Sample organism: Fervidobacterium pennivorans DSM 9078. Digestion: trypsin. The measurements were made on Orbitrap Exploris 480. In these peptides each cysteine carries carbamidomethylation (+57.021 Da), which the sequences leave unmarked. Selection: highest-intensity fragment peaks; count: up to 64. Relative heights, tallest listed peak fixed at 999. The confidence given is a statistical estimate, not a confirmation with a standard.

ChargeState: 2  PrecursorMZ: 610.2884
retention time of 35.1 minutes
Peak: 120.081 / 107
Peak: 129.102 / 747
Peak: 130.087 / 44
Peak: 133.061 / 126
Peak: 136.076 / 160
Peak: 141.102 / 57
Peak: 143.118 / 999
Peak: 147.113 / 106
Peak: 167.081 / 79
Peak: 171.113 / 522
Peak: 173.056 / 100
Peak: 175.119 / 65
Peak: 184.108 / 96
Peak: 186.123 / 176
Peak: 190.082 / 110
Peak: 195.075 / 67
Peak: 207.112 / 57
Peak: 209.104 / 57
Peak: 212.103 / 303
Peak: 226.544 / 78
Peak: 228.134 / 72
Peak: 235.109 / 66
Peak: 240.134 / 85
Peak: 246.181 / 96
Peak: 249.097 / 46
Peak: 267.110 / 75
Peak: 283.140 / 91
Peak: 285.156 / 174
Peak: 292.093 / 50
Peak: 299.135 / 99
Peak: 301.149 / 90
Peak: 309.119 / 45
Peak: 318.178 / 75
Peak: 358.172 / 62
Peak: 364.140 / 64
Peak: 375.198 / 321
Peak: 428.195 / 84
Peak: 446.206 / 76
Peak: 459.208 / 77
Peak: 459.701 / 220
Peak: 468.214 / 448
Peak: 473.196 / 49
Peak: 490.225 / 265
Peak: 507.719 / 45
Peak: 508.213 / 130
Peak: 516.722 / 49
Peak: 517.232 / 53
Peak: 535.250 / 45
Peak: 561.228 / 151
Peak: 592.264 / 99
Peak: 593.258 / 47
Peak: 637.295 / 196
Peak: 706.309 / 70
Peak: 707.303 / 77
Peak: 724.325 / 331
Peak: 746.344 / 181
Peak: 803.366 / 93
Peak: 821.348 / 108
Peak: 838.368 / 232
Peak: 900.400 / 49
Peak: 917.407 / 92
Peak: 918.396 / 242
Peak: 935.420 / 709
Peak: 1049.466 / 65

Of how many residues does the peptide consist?
Length: 12 residues.

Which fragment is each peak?
y1 133.061
y2 190.082
y3 318.178
y4 375.198
y5 490.225
y6 637.295
y7 724.325
y8 838.368
y9 935.420
y9 2+ 468.214
y10 1049.466
b2 171.113
b3 285.156
y2-NH3 173.056
y3-NH3 301.149
y4-NH3 358.172
y5-NH3 473.196
y7-H2O 706.309
y7-NH3 707.303
y8-NH3 821.348
y9-H2O 917.407
y9-NH3 918.396
y9-H2O 2+ 459.208
y9-NH3 2+ 459.701
y10-NH3 2+ 516.722
a2 143.118
internal NP-CO 184.108
internal GK 186.123
internal SF-CO 207.112
internal NP 212.103
internal LN 228.134
internal SF 235.109
internal PNS 299.135
internal PNSF 446.206
internal PNSFD 561.228
imm F 120.081

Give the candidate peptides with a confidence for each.
GLNPNSFDGKGN (confidence 99%)

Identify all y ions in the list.
y1, y2, y3, y4, y5, y6, y7, y8, y9 and y10.

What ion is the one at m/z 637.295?
Peak at m/z 637.295, assigned y6: the last 6 residues (FDGKGN), charge 1+.

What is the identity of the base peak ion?
Peak at m/z 143.118, assigned a2: the first 2 residues (GL), charge 1+, minus CO.